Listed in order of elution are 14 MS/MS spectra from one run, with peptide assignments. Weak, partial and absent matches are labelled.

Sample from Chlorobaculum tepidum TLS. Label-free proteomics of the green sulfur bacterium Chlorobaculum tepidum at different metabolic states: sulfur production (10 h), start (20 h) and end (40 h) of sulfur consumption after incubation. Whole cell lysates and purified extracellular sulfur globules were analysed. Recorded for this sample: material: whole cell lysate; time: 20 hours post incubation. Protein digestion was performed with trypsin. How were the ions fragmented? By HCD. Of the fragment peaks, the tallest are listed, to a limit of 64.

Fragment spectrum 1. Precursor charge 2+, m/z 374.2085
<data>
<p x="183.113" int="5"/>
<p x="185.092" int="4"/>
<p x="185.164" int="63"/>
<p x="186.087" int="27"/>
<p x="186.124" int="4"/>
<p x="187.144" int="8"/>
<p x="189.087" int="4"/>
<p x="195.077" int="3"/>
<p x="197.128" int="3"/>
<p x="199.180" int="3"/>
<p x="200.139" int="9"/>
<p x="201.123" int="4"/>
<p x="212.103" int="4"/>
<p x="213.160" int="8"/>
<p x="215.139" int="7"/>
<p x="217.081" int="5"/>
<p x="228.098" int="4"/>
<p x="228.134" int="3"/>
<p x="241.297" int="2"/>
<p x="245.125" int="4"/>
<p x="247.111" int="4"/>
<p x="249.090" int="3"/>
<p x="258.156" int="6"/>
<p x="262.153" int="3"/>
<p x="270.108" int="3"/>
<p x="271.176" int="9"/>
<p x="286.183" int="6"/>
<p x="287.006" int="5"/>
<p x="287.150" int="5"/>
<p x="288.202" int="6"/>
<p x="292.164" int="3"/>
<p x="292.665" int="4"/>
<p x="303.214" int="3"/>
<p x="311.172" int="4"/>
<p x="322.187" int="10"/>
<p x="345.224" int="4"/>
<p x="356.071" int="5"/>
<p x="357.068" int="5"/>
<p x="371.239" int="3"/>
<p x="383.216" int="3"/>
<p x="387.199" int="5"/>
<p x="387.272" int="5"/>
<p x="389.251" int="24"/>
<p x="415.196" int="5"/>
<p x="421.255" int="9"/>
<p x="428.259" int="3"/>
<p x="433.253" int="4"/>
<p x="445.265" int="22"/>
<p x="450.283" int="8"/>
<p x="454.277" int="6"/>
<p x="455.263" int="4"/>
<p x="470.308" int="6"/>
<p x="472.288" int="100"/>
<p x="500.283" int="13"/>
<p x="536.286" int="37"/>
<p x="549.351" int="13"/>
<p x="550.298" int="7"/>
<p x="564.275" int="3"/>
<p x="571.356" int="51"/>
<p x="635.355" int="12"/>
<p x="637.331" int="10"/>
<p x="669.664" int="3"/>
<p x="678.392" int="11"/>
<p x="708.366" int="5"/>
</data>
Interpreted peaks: no ion series assigned
Interpretation: no peptide assigned

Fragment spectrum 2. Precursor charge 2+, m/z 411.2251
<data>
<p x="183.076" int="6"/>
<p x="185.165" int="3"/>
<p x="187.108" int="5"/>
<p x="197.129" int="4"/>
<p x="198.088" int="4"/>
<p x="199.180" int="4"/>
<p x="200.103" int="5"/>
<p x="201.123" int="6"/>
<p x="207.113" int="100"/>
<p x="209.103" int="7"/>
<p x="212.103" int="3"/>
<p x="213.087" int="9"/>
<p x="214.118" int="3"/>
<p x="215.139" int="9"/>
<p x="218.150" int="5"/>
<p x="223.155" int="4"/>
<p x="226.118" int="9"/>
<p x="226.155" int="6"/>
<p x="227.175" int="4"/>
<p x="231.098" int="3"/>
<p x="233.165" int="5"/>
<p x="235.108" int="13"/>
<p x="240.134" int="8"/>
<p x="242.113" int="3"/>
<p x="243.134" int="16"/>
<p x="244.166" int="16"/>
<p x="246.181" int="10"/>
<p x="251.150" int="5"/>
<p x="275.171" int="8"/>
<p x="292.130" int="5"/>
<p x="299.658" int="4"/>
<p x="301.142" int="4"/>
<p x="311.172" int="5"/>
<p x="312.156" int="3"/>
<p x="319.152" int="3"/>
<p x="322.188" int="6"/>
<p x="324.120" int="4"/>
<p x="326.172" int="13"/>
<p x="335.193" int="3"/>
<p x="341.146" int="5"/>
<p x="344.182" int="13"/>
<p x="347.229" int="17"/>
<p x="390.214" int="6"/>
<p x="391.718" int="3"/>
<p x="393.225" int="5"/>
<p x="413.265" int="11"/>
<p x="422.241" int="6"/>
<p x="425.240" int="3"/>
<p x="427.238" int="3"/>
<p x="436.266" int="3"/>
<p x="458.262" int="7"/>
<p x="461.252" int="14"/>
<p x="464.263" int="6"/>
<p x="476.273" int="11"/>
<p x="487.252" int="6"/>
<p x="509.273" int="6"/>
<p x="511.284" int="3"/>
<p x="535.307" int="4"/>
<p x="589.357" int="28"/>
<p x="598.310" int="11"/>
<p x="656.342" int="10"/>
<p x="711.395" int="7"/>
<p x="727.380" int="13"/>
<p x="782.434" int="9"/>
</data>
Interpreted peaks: no ion series assigned
Interpretation: no peptide assigned

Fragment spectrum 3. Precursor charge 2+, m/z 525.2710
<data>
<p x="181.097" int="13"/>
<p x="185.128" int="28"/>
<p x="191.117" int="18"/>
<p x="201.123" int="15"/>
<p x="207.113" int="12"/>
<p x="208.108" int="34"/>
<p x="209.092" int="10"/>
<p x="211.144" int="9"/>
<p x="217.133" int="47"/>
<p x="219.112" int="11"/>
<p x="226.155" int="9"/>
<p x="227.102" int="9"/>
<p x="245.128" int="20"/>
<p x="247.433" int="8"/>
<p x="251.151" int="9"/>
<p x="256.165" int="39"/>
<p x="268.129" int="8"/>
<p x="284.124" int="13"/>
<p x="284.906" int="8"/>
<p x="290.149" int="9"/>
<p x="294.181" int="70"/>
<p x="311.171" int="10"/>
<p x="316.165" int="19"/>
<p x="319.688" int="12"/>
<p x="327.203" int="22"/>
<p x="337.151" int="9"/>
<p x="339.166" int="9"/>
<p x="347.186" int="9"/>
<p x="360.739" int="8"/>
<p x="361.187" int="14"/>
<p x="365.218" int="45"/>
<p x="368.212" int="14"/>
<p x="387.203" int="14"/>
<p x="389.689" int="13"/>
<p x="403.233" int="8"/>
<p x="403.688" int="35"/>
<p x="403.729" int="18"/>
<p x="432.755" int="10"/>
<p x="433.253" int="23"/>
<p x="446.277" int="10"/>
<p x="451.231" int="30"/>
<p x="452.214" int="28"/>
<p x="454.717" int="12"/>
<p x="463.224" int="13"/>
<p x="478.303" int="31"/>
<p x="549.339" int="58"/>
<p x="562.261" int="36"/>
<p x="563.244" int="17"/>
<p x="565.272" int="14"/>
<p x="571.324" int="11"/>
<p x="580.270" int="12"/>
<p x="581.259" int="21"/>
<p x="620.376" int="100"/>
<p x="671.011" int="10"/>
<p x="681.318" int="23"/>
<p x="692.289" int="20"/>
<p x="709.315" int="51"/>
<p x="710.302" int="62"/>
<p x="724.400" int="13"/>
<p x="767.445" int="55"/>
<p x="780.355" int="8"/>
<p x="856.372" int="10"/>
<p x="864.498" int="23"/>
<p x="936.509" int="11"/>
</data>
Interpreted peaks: no ion series assigned
Interpretation: no reliable match

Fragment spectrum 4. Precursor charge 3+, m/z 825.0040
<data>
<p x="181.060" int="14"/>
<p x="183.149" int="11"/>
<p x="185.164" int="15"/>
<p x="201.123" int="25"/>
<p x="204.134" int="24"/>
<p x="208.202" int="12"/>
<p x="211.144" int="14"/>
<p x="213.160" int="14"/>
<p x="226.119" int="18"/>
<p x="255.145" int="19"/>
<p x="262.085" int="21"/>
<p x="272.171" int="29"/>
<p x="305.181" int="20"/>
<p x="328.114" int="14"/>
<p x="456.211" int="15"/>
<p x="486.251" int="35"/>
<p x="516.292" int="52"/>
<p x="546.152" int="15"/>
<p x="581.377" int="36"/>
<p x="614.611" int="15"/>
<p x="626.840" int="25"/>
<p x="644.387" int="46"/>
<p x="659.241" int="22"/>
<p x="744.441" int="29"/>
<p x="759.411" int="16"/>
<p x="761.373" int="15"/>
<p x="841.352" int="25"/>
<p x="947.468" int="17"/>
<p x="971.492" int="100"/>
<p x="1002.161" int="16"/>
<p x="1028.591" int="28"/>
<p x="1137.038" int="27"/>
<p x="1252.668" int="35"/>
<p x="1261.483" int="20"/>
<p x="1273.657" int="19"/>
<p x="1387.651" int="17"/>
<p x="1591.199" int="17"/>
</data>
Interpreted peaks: no ion series assigned
Interpretation: not identified

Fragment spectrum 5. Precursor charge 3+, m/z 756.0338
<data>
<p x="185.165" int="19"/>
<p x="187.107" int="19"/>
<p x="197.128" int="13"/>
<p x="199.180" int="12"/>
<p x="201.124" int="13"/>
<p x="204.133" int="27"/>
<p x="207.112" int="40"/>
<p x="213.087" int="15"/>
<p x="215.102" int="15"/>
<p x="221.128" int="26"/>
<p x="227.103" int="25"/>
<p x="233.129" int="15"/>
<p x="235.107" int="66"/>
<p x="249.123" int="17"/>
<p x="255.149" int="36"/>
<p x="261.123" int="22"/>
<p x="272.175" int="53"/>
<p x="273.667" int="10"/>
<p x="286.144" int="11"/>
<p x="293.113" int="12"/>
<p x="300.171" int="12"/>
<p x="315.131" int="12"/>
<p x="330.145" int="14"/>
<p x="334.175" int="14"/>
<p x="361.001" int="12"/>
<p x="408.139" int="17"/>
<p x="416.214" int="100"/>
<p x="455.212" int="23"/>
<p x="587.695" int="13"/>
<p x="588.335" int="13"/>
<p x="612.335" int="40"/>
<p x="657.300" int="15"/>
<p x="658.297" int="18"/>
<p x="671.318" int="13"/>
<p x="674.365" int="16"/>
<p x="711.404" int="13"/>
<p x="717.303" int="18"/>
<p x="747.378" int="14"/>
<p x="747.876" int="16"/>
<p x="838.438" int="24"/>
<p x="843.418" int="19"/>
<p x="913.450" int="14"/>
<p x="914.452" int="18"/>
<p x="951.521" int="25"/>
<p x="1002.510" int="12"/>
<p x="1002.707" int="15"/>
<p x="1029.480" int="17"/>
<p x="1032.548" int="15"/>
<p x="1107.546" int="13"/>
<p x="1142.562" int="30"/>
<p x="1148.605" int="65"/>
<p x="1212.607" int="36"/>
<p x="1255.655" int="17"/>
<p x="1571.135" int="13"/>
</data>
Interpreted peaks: no ion series assigned
Interpretation: no peptide assigned

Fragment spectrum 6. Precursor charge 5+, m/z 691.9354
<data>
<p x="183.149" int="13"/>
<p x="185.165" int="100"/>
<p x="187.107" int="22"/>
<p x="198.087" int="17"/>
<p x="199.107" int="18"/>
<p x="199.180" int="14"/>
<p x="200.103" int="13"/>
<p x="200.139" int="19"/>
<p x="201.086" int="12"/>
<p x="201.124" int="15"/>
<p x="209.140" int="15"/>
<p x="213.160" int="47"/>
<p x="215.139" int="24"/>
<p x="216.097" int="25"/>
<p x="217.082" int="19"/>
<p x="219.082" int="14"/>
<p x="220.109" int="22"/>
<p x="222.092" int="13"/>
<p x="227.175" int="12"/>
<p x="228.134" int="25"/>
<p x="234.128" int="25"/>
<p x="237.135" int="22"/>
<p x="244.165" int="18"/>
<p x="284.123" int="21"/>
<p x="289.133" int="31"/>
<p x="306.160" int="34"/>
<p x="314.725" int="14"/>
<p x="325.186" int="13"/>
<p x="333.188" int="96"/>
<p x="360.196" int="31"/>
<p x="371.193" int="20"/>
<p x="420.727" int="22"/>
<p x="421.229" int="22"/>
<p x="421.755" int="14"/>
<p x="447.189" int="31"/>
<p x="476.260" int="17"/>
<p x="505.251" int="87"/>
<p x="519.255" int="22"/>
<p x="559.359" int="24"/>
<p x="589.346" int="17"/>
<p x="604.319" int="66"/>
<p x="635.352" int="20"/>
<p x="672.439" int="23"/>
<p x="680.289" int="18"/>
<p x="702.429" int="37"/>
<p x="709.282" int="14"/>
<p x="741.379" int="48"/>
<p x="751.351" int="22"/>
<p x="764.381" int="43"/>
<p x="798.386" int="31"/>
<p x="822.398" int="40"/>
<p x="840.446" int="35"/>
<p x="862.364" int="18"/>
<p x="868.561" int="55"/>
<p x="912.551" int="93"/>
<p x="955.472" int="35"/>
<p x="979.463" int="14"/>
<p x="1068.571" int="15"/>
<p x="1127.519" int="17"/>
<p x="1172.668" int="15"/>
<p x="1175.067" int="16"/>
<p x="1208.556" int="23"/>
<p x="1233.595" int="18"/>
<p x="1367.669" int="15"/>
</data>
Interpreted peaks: no ion series assigned
Interpretation: unassigned

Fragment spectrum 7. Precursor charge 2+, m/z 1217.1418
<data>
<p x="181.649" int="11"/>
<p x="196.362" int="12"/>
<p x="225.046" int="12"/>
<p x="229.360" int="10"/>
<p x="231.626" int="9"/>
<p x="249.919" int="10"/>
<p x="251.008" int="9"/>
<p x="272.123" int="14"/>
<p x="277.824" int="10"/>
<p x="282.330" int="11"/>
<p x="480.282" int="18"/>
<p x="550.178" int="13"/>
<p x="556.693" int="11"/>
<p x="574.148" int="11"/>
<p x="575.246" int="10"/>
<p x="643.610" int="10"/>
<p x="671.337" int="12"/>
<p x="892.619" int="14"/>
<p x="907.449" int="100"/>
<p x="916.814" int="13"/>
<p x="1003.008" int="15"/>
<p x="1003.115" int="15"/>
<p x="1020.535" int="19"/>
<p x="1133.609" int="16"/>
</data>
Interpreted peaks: 272.12 b3-H2O+, 480.28 y4+, 575.25 int(PNSEF), 907.45 y8+, 1020.54 y9+, 1133.61 y10+
Interpretation: STTLLTNDNINIIIPNSEFVSK
Probability correct: 60%
Competing matches: something else, probability 40%

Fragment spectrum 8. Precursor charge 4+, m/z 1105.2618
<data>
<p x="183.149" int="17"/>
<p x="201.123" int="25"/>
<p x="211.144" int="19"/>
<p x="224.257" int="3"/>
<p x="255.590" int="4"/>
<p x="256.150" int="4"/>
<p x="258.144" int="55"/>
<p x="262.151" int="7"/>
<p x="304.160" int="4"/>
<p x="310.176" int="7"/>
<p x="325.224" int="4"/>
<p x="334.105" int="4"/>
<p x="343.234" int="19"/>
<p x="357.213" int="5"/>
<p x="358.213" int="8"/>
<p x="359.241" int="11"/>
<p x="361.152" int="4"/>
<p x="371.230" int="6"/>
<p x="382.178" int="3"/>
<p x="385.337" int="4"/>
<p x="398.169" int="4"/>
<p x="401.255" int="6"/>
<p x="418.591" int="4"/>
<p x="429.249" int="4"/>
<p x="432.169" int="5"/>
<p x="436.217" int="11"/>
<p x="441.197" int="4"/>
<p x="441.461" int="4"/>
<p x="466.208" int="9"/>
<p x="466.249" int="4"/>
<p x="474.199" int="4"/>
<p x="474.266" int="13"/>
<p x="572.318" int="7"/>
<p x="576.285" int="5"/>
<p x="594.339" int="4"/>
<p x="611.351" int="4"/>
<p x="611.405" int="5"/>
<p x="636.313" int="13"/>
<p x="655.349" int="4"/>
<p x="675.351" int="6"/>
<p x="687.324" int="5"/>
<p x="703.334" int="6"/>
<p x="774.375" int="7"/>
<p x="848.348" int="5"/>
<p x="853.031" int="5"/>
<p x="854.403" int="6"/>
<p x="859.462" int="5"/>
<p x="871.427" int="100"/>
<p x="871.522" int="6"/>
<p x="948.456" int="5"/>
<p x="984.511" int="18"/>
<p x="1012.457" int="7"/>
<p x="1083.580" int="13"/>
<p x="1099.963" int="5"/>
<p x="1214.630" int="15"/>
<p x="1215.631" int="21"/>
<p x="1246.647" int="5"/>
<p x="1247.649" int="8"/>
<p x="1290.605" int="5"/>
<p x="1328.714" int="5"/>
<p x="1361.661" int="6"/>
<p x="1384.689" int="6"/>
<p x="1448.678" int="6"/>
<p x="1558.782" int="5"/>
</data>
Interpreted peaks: no ion series assigned
Interpretation: unidentified

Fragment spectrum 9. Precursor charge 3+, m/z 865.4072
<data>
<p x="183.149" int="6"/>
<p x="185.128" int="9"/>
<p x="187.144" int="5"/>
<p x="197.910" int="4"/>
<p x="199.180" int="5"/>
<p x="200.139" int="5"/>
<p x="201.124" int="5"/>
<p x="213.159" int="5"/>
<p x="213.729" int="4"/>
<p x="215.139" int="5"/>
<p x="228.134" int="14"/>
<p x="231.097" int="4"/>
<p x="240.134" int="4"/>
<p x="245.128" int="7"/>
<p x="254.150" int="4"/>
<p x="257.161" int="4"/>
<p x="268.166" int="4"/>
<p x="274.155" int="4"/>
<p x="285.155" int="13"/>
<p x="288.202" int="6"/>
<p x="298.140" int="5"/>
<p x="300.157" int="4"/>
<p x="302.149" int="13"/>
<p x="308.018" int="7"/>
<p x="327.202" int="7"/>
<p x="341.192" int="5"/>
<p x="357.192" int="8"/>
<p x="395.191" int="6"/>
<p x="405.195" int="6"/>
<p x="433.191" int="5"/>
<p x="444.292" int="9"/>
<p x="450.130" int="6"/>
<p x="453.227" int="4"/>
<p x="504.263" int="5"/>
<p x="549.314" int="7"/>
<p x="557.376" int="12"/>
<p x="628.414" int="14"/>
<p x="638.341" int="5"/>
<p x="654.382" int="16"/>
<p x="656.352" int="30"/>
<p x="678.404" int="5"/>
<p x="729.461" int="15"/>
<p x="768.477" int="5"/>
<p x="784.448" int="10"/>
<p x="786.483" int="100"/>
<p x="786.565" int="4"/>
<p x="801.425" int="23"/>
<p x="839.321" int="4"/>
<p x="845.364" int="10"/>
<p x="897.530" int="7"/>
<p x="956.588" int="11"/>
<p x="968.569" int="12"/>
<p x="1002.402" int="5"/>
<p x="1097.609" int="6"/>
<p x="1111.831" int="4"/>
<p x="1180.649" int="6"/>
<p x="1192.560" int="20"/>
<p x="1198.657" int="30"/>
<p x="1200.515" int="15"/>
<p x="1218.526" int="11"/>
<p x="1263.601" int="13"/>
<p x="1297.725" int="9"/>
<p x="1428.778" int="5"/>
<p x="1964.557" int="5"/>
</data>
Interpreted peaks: no ion series assigned
Interpretation: no confident match

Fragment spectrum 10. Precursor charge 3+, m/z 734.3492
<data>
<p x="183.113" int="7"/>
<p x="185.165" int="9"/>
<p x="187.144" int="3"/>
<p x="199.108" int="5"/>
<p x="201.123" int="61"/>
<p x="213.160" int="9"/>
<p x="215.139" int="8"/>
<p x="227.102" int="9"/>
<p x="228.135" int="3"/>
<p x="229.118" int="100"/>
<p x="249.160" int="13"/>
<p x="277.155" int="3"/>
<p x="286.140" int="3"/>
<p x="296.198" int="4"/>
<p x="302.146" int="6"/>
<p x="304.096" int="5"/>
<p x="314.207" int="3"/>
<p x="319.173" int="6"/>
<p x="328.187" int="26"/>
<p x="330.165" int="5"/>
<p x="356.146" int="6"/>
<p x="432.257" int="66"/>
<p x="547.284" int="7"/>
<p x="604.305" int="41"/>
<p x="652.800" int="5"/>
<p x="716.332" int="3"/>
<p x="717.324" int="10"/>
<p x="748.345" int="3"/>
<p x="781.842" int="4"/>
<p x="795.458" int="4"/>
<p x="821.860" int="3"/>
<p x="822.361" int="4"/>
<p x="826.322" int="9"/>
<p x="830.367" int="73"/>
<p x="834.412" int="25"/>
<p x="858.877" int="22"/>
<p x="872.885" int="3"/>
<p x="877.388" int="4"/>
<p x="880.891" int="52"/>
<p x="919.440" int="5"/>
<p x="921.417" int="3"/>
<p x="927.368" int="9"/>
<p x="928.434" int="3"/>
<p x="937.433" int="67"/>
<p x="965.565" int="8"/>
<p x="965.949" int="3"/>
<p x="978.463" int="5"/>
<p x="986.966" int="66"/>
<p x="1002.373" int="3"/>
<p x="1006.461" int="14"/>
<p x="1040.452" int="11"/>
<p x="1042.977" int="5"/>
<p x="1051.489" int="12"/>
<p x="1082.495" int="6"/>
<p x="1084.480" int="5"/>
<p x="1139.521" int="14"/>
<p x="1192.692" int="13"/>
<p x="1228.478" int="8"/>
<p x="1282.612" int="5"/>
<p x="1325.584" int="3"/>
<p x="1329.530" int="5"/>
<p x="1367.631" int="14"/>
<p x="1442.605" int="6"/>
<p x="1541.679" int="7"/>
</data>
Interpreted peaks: no ion series assigned
Interpretation: no confident match

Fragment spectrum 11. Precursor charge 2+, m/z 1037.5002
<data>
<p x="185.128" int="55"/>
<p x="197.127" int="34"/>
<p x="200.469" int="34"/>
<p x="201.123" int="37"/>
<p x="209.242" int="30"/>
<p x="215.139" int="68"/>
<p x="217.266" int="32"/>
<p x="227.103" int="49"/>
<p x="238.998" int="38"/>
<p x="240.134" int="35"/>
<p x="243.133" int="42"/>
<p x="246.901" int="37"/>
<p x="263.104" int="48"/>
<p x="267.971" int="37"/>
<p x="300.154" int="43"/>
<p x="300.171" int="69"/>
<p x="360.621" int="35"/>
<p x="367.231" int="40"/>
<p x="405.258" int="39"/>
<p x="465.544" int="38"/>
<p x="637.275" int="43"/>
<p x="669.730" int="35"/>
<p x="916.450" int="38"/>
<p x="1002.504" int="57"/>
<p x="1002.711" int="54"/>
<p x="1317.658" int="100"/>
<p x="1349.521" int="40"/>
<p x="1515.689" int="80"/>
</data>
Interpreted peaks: no ion series assigned
Interpretation: no peptide assigned

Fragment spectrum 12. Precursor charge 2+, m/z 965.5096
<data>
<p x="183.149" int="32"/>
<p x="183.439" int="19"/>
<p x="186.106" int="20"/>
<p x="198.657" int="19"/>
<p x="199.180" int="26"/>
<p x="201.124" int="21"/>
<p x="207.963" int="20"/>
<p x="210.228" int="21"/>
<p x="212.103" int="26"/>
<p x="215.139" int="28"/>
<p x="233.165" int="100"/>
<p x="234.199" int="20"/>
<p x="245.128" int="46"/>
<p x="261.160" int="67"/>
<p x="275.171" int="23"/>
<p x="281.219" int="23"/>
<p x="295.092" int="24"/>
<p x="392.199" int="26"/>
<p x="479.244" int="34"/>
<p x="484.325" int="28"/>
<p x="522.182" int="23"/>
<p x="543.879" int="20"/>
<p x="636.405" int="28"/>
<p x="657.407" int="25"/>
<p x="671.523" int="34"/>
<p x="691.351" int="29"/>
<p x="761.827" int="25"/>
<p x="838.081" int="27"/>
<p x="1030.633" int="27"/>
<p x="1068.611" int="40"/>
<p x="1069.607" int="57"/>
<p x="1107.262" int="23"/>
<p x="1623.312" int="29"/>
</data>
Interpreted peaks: no ion series assigned
Interpretation: unknown

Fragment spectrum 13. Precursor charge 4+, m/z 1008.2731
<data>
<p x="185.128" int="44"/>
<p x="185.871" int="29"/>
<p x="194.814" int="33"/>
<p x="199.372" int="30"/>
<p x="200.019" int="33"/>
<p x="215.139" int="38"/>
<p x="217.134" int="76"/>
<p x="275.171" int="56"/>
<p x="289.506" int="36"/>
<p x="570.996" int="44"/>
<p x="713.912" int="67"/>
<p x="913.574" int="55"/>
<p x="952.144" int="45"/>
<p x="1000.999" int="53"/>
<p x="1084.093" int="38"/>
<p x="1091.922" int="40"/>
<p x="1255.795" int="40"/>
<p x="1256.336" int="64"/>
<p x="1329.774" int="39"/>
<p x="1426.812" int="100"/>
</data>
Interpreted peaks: no ion series assigned
Interpretation: not identified

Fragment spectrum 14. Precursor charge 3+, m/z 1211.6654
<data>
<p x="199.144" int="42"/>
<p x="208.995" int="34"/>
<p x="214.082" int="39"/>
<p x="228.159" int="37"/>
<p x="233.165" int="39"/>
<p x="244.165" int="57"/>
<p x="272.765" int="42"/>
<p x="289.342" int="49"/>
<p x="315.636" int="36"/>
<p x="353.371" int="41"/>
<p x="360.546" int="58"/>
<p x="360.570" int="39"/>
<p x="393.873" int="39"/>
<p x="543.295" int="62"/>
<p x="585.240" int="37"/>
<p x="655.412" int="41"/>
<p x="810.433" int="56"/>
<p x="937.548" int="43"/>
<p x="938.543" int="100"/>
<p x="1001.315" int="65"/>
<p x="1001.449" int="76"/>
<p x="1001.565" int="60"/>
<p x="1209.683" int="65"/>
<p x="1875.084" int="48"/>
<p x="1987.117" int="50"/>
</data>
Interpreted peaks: 199.14 b2+, 244.17 y2+, 543.30 int(PGFLQ), 655.41 y7+, 938.54 y9+, 1875.08 y17+
Interpretation: VVFLNNDTVVDPGFLQPLLDELQKPWVGIAAPK
Probability correct: 60%
Competing matches: something else, probability 40%